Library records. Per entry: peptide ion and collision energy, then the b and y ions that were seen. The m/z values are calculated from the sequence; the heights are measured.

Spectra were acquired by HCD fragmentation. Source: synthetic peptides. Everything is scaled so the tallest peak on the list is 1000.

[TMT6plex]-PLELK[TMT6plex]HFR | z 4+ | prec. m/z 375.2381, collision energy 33
175.119: 350 = y1,
230.127: 530 = y3^2,
272.840: 70 = y4^3,
310.534: 70 = y5^3,
322.187: 510 = y2,
327.223: 100 = b1,
353.548: 10 = y6^3,
408.756: 1000 = y4^2,
440.307: 890 = b2,
459.246: 580 = y3,
465.298: 660 = y5^2,
520.349: 380 = b5^2,
529.819: 400 = y6^2,
569.350: 780 = b3,
586.361: 130 = y7^2,
682.434: 40 = b4

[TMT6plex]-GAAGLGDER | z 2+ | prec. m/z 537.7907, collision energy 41
175.119: 360 = y1,
287.192: 80 = b1,
304.162: 1000 = y2,
358.229: 120 = b2,
429.266: 100 = b3,
486.287: 260 = b4,
599.371: 100 = b5,
646.315: 10 = y6,
656.393: 100 = b6,
717.353: 30 = y7,
771.420: 460 = b7,
788.390: 20 = y8

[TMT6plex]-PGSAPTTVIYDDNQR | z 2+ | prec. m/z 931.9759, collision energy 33
175.119: 270 = y1,
303.178: 60 = y2,
384.244: 160 = b2,
417.220: 1000 = y3,
471.276: 550 = b3,
532.247: 860 = y4,
542.314: 840 = b4,
639.366: 30 = b5,
647.274: 70 = y5,
740.414: 70 = b6,
810.338: 110 = y6,
841.462: 170 = b7,
940.530: 270 = b8,
1022.490: 40 = y8,
1053.614: 220 = b9,
1123.538: 40 = y9,
1216.677: 50 = b10,
1224.585: 50 = y10,
1321.638: 390 = y11,
1331.704: 220 = b11,
1392.675: 120 = y12,
1446.731: 170 = b12,
1479.707: 30 = y13,
1536.729: 50 = y14,
1688.833: 50 = b14

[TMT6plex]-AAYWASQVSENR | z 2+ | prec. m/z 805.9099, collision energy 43
175.119: 460 = y1,
289.162: 490 = y2,
301.207: 980 = b1,
372.244: 1000 = b2,
418.204: 50 = y3,
505.237: 120 = y4,
535.308: 810 = b3,
604.305: 90 = y5,
721.387: 370 = b4,
732.363: 20 = y6,
792.424: 220 = b5,
819.396: 60 = y7,
879.456: 110 = b6,
890.433: 100 = y8,
1007.515: 50 = b7,
1076.512: 40 = y9,
1239.575: 40 = y10,
1310.612: 30 = y11,
1436.701: 20 = b11

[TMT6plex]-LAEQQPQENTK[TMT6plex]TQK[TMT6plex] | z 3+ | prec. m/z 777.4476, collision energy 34
343.254: 390 = b1,
376.276: 220 = y1,
414.291: 170 = b2,
481.824: 100 = y4^2,
504.334: 90 = y2,
532.347: 90 = y5^2,
543.334: 330 = b3,
589.369: 260 = y6^2,
605.382: 180 = y3,
653.890: 100 = y7^2,
671.393: 280 = b4,
766.446: 1000 = y9^2,
799.451: 630 = b5,
830.475: 120 = y10^2,
863.480: 160 = b11^2,
894.504: 170 = y11^2,
914.004: 70 = b12^2,
959.026: 120 = y12^2,
978.034: 60 = b13^2,
994.544: 290 = y13^2

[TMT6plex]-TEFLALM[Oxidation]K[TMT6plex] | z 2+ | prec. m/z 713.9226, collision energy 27
331.218: 420 = b1,
376.276: 710 = y1,
460.260: 1000 = b2,
523.311: 420 = y2,
607.329: 710 = b3,
636.395: 500 = y3,
707.432: 910 = y4,
720.413: 860 = b4,
791.450: 640 = b5,
820.516: 380 = y5,
904.534: 520 = b6,
967.585: 370 = y6,
1051.570: 190 = b7,
1096.627: 300 = y7

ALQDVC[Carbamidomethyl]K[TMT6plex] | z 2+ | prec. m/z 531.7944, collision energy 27
185.128: 140 = b2,
313.187: 120 = b3,
376.276: 500 = y1,
428.214: 200 = b4,
439.734: 360 = y5^2,
496.276: 100 = y6^2,
527.282: 180 = b5,
536.306: 1000 = y2,
635.375: 230 = y3,
750.402: 450 = y4,
878.460: 70 = y5